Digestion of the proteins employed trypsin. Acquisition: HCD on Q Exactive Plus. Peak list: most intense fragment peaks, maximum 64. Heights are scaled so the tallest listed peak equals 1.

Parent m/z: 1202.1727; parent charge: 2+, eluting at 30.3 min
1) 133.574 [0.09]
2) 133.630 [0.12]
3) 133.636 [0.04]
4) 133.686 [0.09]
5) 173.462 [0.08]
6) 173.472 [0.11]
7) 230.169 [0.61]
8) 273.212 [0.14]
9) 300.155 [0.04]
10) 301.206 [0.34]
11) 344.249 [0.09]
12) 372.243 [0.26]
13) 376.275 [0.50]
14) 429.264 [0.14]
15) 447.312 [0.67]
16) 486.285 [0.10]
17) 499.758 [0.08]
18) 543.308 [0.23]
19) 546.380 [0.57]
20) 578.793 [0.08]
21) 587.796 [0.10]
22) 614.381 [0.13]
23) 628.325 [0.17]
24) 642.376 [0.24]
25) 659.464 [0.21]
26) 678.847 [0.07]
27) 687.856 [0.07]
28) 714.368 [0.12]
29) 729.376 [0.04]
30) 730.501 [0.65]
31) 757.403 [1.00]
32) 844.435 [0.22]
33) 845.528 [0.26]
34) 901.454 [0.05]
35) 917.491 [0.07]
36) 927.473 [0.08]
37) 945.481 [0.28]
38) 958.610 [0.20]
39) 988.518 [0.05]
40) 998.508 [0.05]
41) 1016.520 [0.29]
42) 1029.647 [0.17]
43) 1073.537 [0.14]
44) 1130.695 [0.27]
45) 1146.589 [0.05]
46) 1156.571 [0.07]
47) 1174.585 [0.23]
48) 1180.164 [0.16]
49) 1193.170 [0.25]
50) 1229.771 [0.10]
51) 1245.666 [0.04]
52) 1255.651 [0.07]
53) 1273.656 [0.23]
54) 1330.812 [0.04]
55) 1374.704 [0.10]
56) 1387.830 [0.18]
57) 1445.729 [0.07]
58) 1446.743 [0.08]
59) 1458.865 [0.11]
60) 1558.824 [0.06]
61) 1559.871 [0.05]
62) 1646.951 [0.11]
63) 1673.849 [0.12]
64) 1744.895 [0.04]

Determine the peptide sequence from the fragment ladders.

The precursor at m/z 1202.1727 with charge 2+ has a neutral mass of 2402.331 Da.

Take water plus a proton (19.018) as the start and read the y series from the C-terminus:
y1 376.275: +357.257 = K(+229.16)
y2 447.312: +71.037 = A
y3 546.380: +99.068 = V
y4 659.464: +113.084 = L/I
y5 730.501: +71.037 = A
y6 845.528: +115.027 = D
y7 958.610: +113.082 = L/I
y8 1029.647: +71.037 = A
y9 1130.695: +101.048 = T
y10 1229.771: +99.076 = V
y11 1330.812: +101.041 = T
y12 1387.830: +57.018 = G
y13 1458.865: +71.035 = A
y15 1646.951: +188.086 = a gap that fits S + T (order open)
The gap from the last y ion to the whole peptide (MH+) is 756.39, which corresponds to residues not identified by this step

Start at 1.007 (a proton) and follow the b series from the N-terminus:
b1 301.206: +300.199 = A with the terminal +229.16
b2 372.243: +71.037 = A
b3 429.264: +57.021 = G
b4 486.285: +57.021 = G
b5 543.308: +57.023 = G
b6 642.376: +99.068 = V
b7 757.403: +115.027 = D
b8 844.435: +87.032 = S
b9 945.481: +101.046 = T
b10 1016.520: +71.039 = A
b11 1073.537: +57.017 = G
b12 1174.585: +101.048 = T
b13 1273.656: +99.071 = V
b14 1374.704: +101.048 = T
b15 1445.729: +71.025 = A
b16 1558.824: +113.095 = L/I
b17 1673.849: +115.025 = D
b18 1744.895: +71.046 = A

The peptide (+229.16)-AAGGGVDSTAGTVTALDAIVAK(+229.16) is the match, with a theoretical mass of 2402.342 Da. These steps cannot tell L from I.

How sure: 0.99
Identified fragments: {"757.403": "b7+", "447.312": "y2+", "730.501": "y5+", "230.169": "cleaved tag", "546.380": "y3+", "376.275": "y1+", "301.206": "b1+", "1016.520": "b10+", "945.481": "b9+", "1130.695": "y9+", "372.243": "b2+", "845.528": "y6+", "1193.170": "parent-H2O++", "642.376": "b6+", "543.308": "b5+", "1174.585": "b12+", "1273.656": "b13+", "844.435": "b8+", "659.464": "y4+", "958.610": "y7+", "1387.830": "y12+", "1029.647": "y8+", "429.264": "b3+", "1073.537": "b11+", "273.212": "a1+", "614.381": "a6+", "1673.849": "b17+", "1646.951": "y15+", "1458.865": "y13+", "1229.771": "y10+", "1374.704": "b14+", "486.285": "b4+", "344.249": "a2+", "1446.743": "b15+ 13C", "927.473": "b9-H2O+", "917.491": "a9+", "1445.729": "b15+", "1255.651": "b13-H2O+", "1156.571": "b12-H2O+", "1558.824": "b16+", "988.518": "a10+", "998.508": "b10-H2O+", "1146.589": "a12+", "1330.812": "y11+", "1744.895": "b18+", "300.155": "ALD internal", "1245.666": "a13+"}